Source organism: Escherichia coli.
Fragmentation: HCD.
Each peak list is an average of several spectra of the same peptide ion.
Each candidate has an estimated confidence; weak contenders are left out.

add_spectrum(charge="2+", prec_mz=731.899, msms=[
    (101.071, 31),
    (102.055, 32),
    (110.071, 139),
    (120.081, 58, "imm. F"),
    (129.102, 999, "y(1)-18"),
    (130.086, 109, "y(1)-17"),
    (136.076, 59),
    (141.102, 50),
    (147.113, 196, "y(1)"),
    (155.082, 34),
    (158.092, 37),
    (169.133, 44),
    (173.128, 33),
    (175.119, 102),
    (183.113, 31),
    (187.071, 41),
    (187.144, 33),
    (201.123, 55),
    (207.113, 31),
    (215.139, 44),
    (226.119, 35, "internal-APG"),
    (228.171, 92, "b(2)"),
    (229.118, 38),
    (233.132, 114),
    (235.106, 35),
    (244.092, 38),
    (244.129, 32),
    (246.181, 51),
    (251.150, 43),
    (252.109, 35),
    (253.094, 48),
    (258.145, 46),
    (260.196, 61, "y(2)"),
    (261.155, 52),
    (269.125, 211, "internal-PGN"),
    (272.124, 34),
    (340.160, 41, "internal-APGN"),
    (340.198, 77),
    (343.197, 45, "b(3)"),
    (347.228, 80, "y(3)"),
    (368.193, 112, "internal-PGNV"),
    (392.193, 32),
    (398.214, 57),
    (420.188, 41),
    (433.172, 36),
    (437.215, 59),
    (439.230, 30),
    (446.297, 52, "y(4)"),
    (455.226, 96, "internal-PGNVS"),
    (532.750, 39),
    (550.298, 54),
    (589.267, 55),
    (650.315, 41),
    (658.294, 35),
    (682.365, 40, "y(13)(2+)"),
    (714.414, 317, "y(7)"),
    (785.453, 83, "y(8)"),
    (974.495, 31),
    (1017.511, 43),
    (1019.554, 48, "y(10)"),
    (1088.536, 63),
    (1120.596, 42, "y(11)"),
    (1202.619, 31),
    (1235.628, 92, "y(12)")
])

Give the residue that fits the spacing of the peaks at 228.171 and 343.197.
Difference 115.026, in line with asparagine (N) with deamidation (residue mass 115.027).

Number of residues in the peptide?
The peptide is 14 residues long.

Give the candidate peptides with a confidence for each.
* VKN[Deamidated]TSFAPGNVSIK (confidence 99%)

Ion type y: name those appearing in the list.
y1, y2, y3, y4, y7, y8, y10, y11, y12 and y13.